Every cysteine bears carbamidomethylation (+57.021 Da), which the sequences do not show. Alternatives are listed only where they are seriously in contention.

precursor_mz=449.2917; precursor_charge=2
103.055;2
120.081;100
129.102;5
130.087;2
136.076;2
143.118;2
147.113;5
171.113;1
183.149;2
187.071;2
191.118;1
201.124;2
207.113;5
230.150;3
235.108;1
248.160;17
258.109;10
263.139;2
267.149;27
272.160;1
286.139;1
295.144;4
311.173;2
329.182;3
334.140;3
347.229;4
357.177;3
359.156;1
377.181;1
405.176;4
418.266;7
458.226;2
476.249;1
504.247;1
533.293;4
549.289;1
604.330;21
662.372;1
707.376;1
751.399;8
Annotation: 147.113: y1 +K; 248.160: y2 +T; 347.229: y3 +V; 129.102: y1-18; 130.087: y1-17; 230.150: y2-18; 183.149: a2
Leading candidate: PIQLVVTK [weak, 50%]; something unlisted [weak, 50%]
Neutral mass: 896.569 Da

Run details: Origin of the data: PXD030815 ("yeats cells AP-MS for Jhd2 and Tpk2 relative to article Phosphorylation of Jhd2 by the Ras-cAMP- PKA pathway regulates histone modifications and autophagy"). The specimen is from Saccharomyces cerevisiae. Sample details: material: affinity-purified protein complexes from cell lysate; medium: YPD rich medium; time: grown to OD600 1.0; extract: anti-FLAG or IgG bead affinity purification, on-bead trypsin digest. Protease: trypsin. Peptides were fragmented with HCD and the spectra were recorded on Q Exactive HF.